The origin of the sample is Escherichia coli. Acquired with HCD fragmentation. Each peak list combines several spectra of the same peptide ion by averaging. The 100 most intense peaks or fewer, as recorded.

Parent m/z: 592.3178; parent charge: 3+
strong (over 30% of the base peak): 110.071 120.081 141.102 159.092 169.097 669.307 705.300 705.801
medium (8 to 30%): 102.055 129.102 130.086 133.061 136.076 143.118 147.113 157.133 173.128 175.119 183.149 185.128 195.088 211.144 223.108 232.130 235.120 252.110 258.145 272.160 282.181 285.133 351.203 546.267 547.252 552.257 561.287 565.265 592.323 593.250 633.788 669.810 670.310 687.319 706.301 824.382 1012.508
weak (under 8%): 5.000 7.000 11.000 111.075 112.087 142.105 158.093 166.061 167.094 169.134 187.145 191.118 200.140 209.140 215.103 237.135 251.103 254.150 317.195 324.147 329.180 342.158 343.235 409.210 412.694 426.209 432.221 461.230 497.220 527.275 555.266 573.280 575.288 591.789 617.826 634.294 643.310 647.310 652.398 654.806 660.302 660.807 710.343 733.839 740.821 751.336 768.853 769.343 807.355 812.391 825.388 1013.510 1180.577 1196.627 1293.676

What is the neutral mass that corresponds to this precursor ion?
1773.932 Da, obtained as 3 × (m/z − 1.00728).

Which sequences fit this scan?
LPALSLGLWHNFGHVN, probability 0.99

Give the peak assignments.
mz,ion
110.071,imm. H
111.075,imm. H M+1
120.081,imm. F
133.061,y1
159.092,imm. W
183.149,a2
211.144,b2
215.103,y2-NH3
232.130,y2
254.150,int(ALS-H2O)
258.145,int(SLG)
272.160,int(ALS)
282.181,b3
342.158,int(FGH)
412.694,y7++
426.209,y4
497.220,y8-NH3++
573.280,y5
592.323,precursor+++
652.398,b7
687.319,y6
807.355,y7-NH3
824.382,y7
825.388,y7 M+1
1180.577,y10

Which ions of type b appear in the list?
b2, b3 and b7.

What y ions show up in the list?
y1, y2, y4, y5, y6, y7 and y10.

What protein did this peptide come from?
L-glyceraldehyde 3-phosphate reductase (gpr, Q46851), residues 25 to 40.